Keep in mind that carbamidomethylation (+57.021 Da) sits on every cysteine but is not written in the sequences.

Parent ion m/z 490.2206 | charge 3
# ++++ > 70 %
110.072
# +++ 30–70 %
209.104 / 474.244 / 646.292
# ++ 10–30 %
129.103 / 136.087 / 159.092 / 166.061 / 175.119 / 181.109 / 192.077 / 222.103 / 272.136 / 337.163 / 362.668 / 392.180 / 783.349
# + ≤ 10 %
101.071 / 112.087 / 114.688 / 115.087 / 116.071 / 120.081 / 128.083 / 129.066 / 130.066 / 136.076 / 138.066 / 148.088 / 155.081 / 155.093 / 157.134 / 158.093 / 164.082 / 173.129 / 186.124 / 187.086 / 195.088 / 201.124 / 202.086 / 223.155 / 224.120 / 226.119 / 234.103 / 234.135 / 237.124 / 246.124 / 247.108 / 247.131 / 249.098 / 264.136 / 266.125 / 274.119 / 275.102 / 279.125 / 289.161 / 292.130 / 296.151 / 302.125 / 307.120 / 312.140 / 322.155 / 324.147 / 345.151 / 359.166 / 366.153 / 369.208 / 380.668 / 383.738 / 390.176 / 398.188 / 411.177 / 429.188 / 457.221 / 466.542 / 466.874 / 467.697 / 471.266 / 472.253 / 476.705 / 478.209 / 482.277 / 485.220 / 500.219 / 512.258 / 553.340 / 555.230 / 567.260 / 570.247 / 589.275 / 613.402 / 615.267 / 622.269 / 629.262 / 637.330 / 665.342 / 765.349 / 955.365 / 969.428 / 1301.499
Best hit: AHQYWHGDGQNR, 99%
PTMs: none | Elemental formula: C63H85N23O19 | Mass error: +0.5 ppm | Matched intensity: 69% | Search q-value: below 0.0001 | Protein match: Carnitine O-acetyltransferase, mitochondrial (NCU08002, Q7SAN8) | Location: 326-337 | Species: Neurospora crassa | Measured neutral mass: 1467.640 Da | Order taken from the database: G9-Q10
Fragment assignments: {"imm Q": 101.071, "imm H": 110.072, "imm R-17": 112.087, "imm Y": 136.076, "y1-17": 158.093, "imm W": 159.092, "y1": 175.119, "a2": 181.109, "internal HG": 195.088, "b2": 209.104, "internal QY-28": 264.136, "internal HQ": 266.125, "y2-17": 272.136, "y2": 289.161, "internal QY": 292.130, "internal WH-28": 296.151, "internal WH": 324.147, "b3": 337.163, "y7^2": 392.180, "internal HQY": 429.188, "y4-17": 457.221, "y11^3": 466.542, "y11^3 13C": 466.874, "y4": 474.244, "y8-17^2": 476.705, "internal QYW": 478.209, "y8^2": 485.220, "b4": 500.219, "y5": 589.275, "internal HQYW": 615.267, "y10-17^2": 622.269, "y6-17": 629.262, "y6": 646.292, "y7-18": 765.349, "y7": 783.349, "y8": 969.428}

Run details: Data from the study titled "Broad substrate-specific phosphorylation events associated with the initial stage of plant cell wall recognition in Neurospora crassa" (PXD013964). The origin of the sample is Neurospora crassa. Experimental condition: strain: FGSC 2489; genotype: wild type; medium: Vogel's salts, pre-grown on 2% sucrose; treatment: cellobiose; dose: 0.5%; time: 2 minute. Peptides were generated by digestion with trypsin. Instrument used: Q Exactive.